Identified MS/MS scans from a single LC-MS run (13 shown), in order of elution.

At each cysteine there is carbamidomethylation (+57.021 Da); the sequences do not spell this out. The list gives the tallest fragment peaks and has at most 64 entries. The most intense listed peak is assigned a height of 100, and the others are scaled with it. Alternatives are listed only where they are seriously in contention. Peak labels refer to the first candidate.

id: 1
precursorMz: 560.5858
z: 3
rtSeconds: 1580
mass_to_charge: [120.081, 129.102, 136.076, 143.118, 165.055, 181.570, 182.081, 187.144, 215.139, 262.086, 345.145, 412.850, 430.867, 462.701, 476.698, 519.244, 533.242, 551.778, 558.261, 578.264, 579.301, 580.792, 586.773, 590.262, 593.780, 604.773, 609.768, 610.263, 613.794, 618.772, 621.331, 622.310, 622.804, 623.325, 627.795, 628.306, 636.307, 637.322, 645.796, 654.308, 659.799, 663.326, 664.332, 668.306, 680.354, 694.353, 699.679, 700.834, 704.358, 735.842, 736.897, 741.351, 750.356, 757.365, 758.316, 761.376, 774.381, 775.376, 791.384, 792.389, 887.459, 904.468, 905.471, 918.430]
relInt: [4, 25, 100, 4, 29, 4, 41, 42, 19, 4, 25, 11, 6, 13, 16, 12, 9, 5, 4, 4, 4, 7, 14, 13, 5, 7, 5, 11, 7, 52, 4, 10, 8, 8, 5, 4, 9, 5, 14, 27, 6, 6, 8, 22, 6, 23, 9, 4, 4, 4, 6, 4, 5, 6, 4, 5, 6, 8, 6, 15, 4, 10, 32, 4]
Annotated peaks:
136.076  Imm-Y
182.081  y1
262.086  b2
345.145  y2
476.698  b8++
533.242  b9++
590.262  b10++
609.768  b11-H2O++
610.263  b11-NH3++
618.772  b11++
659.799  b12-NH3++
668.306  b12++
758.316  b6
First choice: M(+15.99)NKCHAGHLNGVYY
Reliability: 0.99
Bonds covered: 8 of 13; Observed mass: 1678.736 Da

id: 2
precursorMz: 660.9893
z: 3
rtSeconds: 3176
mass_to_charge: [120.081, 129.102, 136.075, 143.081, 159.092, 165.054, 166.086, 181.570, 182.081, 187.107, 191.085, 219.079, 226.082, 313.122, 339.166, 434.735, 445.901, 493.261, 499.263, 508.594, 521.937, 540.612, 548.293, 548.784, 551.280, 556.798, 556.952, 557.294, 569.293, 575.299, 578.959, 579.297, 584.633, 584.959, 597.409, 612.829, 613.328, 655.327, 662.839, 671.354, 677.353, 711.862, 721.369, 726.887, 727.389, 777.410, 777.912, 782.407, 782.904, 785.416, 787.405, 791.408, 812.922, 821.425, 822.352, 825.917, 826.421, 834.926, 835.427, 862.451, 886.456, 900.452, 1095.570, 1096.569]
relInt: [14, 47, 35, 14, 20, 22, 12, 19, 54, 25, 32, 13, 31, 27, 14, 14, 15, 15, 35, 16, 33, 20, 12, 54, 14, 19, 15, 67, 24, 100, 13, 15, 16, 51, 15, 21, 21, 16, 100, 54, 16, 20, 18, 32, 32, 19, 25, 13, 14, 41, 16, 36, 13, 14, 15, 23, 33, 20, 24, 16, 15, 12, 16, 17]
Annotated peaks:
136.075  Imm-Y
182.081  y1
313.122  y2
434.735  b7++
548.293  b9-NH3++
556.798  b9++
662.839  b11++
726.887  b12++
727.389  b12++ M+1
782.407  b13-H2O++
782.904  b13-NH3++
791.408  b13++
825.917  b14-H2O++
826.421  b14-NH3++
834.926  b14++
835.427  b14++ M+1
900.452  b15++
1095.570  b9-NH3
1096.569  b9-NH3 M+1
First choice: LDERTPRLMPDKESMY
Reliability: 0.90
Bonds covered: 7 of 15; Observed mass: 1979.946 Da

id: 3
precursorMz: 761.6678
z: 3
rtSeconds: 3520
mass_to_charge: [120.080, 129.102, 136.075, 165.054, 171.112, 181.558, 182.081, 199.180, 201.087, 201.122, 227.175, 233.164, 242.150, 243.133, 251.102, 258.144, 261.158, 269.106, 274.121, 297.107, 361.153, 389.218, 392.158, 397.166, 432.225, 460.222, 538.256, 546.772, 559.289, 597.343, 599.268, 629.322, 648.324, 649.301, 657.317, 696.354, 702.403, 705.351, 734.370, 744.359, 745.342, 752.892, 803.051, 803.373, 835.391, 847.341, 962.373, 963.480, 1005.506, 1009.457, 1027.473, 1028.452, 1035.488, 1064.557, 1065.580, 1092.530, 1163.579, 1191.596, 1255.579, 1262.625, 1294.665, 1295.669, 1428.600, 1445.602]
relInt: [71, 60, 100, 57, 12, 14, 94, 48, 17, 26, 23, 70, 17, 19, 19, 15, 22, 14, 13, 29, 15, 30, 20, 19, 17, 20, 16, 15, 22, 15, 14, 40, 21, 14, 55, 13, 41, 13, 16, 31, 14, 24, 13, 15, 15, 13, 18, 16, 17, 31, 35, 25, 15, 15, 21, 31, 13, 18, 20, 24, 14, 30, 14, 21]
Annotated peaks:
120.080  Imm-F
136.075  Imm-Y
182.081  y1
233.164  a2
261.158  b2
297.107  y2
389.218  b3
397.166  internal-QMH
599.268  internal-PDGTID
629.322  a5
657.317  b5
1009.457  b9-H2O
1027.473  b9
1255.579  b11
First choice: FLQMHPDGTIDGTKDENSDY
Reliability: 0.90
Bonds covered: 7 of 19; Observed mass: 2281.982 Da

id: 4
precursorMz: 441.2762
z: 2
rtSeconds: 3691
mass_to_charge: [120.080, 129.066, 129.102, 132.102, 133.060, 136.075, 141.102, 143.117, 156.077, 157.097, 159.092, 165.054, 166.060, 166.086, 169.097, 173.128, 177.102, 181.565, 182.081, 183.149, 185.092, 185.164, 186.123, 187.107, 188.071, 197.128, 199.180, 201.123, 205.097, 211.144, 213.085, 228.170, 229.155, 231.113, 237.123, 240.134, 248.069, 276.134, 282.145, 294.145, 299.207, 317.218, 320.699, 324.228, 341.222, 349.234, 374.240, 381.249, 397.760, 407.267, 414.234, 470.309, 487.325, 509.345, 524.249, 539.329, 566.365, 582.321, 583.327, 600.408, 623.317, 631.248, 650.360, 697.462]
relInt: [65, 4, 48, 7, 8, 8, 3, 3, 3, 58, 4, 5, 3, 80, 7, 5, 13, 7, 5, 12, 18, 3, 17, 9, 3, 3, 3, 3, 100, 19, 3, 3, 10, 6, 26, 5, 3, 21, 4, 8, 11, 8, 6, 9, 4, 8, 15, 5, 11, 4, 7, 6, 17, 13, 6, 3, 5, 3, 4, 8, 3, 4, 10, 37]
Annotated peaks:
132.102  y1
157.097  a2
185.092  b2
282.145  b3
299.207  y3-H2O
317.218  y3
324.228  internal-PLL
349.234  y7++
374.240  y4
381.249  internal-PLLG
397.760  y8++
487.325  y5
509.345  internal-PLLGK
566.365  internal-PLLGKG
600.408  y6
697.462  y7
First choice: SPPLLGKGL
Reliability: 0.99
Bonds covered: 7 of 8; Observed mass: 880.538 Da

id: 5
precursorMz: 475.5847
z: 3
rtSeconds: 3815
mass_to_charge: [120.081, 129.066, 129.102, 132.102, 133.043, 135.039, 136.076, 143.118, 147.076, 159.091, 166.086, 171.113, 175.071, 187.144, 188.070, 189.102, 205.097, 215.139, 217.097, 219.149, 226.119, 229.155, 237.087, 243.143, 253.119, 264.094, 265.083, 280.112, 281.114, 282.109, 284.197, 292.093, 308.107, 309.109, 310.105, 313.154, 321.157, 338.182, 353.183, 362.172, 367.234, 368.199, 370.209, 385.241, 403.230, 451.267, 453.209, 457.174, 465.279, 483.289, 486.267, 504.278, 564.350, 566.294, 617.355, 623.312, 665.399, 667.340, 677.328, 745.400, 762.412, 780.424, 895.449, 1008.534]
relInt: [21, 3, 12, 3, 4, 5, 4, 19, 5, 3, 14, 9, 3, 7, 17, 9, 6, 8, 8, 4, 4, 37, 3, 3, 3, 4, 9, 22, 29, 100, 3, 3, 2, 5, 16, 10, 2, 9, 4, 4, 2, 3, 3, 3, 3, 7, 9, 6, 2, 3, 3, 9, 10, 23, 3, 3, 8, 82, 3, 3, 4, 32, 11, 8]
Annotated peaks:
132.102  y1
136.076  Imm-Y
147.076  a2
175.071  b2
451.267  y3
564.350  y4
665.399  y5
762.412  y6-H2O
780.424  y6
895.449  y7
1008.534  y8
First choice: SSNKIDDTIRYL
Reliability: 0.90
Bonds covered: 8 of 11; Observed mass: 1423.732 Da

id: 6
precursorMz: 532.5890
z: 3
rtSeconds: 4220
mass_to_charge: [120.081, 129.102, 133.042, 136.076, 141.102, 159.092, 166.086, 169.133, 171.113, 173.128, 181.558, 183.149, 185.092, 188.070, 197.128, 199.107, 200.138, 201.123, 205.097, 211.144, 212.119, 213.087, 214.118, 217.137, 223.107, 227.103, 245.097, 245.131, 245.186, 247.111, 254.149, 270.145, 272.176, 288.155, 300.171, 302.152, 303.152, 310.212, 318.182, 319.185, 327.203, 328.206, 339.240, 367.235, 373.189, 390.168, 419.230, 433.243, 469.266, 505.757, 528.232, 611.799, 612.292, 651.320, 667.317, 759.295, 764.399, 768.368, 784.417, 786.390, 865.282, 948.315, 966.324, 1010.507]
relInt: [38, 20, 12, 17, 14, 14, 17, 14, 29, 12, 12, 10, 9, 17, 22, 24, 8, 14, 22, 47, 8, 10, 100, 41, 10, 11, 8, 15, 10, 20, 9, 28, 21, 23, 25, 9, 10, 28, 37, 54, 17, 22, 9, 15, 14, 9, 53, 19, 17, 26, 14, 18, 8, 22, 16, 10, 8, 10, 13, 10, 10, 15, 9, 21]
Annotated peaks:
120.081  Imm-F
166.086  y1
217.137  a2
245.131  b2
505.757  y8++
611.799  y10++
667.317  y11-H2O++
784.417  y6
1010.507  y8
First choice: MLEPDPEHRPDIF
Reliability: 0.90
Bonds covered: 5 of 12; Observed mass: 1594.745 Da

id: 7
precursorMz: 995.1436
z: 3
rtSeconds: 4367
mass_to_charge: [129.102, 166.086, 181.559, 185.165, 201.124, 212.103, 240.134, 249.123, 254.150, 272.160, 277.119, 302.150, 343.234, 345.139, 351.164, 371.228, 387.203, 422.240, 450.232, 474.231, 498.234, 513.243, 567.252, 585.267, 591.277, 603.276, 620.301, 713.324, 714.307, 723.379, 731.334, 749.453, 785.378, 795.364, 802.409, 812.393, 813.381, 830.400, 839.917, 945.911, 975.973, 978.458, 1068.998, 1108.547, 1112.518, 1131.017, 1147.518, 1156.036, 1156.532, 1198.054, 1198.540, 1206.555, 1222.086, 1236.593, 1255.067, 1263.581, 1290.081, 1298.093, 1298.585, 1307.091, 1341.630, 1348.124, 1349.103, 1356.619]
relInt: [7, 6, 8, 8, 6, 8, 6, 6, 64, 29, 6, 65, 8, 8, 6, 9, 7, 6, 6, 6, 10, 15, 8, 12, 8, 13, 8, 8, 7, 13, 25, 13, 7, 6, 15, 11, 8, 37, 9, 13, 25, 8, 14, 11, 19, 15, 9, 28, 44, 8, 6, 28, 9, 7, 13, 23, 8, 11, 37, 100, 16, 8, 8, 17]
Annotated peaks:
201.124  internal-SL
212.103  internal-PN
254.150  b3-H2O
272.160  b3
302.150  y2
343.234  a4
345.139  internal-TEN
371.228  b4
422.240  internal-PLPN
474.231  internal-SRTE
513.243  y4
723.379  y6
839.917  y14++
975.973  y17++
1068.998  y19++
1108.547  y9
1112.518  y20++
1131.017  b22++
1147.518  y21-NH3++
1156.036  y21++
1156.532  y21++ M+1
1198.054  y22-NH3++
1206.555  y22++
1255.067  y23-NH3++
1263.581  y23++
1298.093  y24-H2O++
1298.585  y24-NH3++
1307.091  y24++
1341.630  b26++
1348.124  y25-NH3++
1356.619  y25++
First choice: ASLVSNTSSGEGSQPSRTENRDPLPNPW
Reliability: 0.90
Bonds covered: 13 of 27; Observed mass: 2982.409 Da

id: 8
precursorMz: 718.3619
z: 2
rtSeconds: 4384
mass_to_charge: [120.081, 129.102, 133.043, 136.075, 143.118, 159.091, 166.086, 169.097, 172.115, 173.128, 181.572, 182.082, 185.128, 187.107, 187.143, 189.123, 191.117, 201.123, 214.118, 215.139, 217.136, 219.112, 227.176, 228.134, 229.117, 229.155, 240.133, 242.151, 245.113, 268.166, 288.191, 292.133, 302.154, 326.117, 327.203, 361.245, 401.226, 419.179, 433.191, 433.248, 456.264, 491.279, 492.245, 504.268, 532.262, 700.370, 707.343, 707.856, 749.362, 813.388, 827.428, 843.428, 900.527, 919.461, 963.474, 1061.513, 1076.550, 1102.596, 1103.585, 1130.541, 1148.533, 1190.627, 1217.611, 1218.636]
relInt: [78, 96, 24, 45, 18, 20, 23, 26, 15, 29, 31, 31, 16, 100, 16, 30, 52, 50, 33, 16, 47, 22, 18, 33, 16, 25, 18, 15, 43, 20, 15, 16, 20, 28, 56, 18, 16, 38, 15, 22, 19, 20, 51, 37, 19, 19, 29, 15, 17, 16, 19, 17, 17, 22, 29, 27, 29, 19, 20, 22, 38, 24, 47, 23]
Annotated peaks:
120.081  Imm-F
189.123  y2
191.117  a2
219.112  b2
288.191  y3
900.527  y9
1102.596  y11
1148.533  b11
1217.611  y12
First choice: AFDSDGQRLASVGL
Reliability: 0.90
Bonds covered: 5 of 13; Observed mass: 1434.709 Da

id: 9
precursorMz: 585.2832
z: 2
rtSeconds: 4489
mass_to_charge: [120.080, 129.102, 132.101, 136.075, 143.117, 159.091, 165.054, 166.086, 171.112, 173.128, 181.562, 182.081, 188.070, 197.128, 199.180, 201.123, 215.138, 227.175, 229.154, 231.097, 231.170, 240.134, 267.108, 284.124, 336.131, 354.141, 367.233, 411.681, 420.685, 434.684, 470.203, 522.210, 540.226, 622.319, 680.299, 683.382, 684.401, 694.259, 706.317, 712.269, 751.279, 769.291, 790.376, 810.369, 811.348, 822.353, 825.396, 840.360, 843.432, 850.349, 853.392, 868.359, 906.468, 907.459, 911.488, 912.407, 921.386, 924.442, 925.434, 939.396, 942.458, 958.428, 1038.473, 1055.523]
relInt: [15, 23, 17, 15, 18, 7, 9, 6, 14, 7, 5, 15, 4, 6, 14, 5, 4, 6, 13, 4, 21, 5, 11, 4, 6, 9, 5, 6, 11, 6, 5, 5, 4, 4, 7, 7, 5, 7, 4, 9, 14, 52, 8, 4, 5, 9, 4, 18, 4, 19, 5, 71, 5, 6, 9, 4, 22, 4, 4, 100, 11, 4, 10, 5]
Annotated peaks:
132.101  y1
143.117  internal-VA-CO
159.091  Imm-W
171.112  internal-VA
231.170  y2
267.108  b2
336.131  b3-H2O
354.141  b3
434.684  b8++
470.203  b9++
522.210  b4-H2O
540.226  b4
694.259  b6-H2O
712.269  b6
751.279  b7-H2O
769.291  b7
840.360  a8
850.349  b8-H2O
868.359  b8
921.386  b9-H2O
939.396  b9
1038.473  b10
First choice: EHSWGDGVAVL
Reliability: 0.99
Bonds covered: 8 of 10; Observed mass: 1168.552 Da

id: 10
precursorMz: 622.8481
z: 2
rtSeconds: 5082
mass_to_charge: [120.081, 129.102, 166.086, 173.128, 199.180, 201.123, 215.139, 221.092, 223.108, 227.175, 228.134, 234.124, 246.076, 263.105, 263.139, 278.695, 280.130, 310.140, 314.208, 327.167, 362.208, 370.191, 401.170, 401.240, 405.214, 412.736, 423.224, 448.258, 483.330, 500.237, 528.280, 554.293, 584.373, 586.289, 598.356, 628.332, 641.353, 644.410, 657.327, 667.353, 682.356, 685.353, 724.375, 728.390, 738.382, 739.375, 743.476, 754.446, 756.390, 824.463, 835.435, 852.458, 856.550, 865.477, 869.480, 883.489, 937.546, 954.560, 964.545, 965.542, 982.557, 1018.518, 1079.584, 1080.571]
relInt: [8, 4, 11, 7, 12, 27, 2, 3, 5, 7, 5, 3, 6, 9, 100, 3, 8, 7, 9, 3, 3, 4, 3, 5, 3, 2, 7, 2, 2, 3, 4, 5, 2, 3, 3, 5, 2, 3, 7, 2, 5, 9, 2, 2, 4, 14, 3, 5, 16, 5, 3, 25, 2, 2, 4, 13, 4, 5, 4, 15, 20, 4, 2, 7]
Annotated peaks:
120.081  Imm-F
166.086  y1
199.180  a2
227.175  b2
263.139  y2
362.208  y3
401.170  internal-DGVE
483.330  b5
598.356  b6
754.446  b8
865.477  b9-H2O
883.489  b9
954.560  a10
964.545  b10-H2O
982.557  b10
1018.518  y10
First choice: LLAGKDGVEVPF
Reliability: 0.99
Bonds covered: 7 of 11; Observed mass: 1243.682 Da

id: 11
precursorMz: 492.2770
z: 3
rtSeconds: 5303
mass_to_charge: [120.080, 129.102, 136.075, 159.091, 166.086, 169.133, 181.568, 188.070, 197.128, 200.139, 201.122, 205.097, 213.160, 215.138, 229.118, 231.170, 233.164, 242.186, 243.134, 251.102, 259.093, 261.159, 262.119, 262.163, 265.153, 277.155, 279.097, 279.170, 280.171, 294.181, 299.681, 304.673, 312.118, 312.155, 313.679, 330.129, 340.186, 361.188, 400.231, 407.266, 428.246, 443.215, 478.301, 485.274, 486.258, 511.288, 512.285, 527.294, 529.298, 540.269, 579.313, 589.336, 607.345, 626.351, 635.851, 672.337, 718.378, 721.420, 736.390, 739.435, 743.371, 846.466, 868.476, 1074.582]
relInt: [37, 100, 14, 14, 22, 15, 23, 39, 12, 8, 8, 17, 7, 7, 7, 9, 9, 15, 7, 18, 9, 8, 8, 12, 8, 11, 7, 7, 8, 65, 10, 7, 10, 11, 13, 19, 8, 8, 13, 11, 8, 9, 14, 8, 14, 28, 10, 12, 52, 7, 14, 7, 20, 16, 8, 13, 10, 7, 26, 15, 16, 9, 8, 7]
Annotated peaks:
120.080  Imm-F
166.086  y1
200.139  b2
201.122  internal-VE-CO
215.138  internal-LE-CO
229.118  internal-VE
242.186  internal-IK
243.134  internal-LE
259.093  internal-EE
265.153  b5++
277.155  y2-NH3
294.181  y2
304.673  b6-H2O++
312.118  internal-EEA-H2O
313.679  b6++
330.129  internal-EEA
340.186  internal-PLE
407.266  y3
428.246  b4
443.215  internal-LEEA
478.301  y4
511.288  b5-H2O
529.298  b5
540.269  internal-PLEEA
589.336  y5-H2O
607.345  y5
626.351  b6
718.378  y6-H2O
721.420  b7-H2O
736.390  y6
739.435  b7
868.476  b8
First choice: AKVETPLEEAIKF
Reliability: 0.98
Bonds covered: 10 of 12; Observed mass: 1473.809 Da

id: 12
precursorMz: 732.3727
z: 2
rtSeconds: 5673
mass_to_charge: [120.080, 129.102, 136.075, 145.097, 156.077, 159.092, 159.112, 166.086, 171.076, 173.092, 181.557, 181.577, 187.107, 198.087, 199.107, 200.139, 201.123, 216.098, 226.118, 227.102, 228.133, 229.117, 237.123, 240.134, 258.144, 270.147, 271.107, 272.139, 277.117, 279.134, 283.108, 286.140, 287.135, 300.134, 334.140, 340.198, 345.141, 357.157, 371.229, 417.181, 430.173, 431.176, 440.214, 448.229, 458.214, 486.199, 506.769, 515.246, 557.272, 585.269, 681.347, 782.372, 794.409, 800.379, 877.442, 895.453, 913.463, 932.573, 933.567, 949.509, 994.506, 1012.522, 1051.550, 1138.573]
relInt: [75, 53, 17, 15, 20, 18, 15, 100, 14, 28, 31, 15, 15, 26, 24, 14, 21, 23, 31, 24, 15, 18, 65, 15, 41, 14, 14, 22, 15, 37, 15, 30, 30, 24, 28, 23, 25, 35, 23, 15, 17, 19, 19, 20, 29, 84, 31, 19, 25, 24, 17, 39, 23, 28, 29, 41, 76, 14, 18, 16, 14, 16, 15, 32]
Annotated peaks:
120.080  Imm-F
145.097  a2
166.086  y1
173.092  b2
198.087  internal-GSA-H2O
216.098  internal-GSA
237.123  y2
286.140  internal-GDL
287.135  internal-GSAA
345.141  b4
371.229  internal-TIVG
440.214  b5-H2O
515.246  b6
782.372  b9-H2O
800.379  b9
895.453  b10-H2O
913.463  b10
1012.522  b11
1051.550  b12-H2O
1138.573  b13-H2O
First choice: TAGDLGPSTIVGSAAF
Reliability: 0.99
Bonds covered: 8 of 15; Observed mass: 1462.731 Da

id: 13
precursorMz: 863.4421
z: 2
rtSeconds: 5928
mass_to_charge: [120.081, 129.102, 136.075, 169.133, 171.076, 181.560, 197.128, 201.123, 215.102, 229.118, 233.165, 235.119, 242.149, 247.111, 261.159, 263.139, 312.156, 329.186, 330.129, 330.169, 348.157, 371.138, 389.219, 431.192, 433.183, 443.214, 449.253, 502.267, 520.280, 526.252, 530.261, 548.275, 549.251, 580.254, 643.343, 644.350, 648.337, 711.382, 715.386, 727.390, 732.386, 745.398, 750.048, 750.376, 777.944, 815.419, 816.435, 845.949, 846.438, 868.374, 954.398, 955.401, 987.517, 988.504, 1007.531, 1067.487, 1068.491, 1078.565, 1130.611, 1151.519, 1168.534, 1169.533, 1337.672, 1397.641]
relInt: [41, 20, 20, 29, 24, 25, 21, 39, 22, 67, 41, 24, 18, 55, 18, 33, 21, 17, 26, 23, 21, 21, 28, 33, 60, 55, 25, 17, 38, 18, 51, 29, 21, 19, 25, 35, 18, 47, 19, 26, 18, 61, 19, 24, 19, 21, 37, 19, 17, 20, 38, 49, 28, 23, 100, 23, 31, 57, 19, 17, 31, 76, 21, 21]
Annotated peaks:
120.081  Imm-F
233.165  a2
261.159  b2
263.139  y2
389.219  b3
449.253  internal-PHLT
549.251  b4
711.382  y6
732.386  b14++
1007.531  y10
1078.565  y11
1337.672  y13
First choice: FLQCVAPGAAPHLTPF
Reliability: 0.90
Bonds covered: 7 of 15; Observed mass: 1724.870 Da
Looks chimeric with: LDVDITLSSEAFHNY/2 at m/z 862.41, with b2 229.118, y3 433.183, b4 443.214, y4 580.254, y8 954.398, y9 1067.487, y10 1168.534

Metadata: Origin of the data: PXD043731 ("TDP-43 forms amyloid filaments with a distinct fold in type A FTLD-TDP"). The origin of the sample is Homo sapiens. Proteolytic enzyme: chymotrypsin. The spectra come from Orbitrap Eclipse, and fragmentation was by HCD.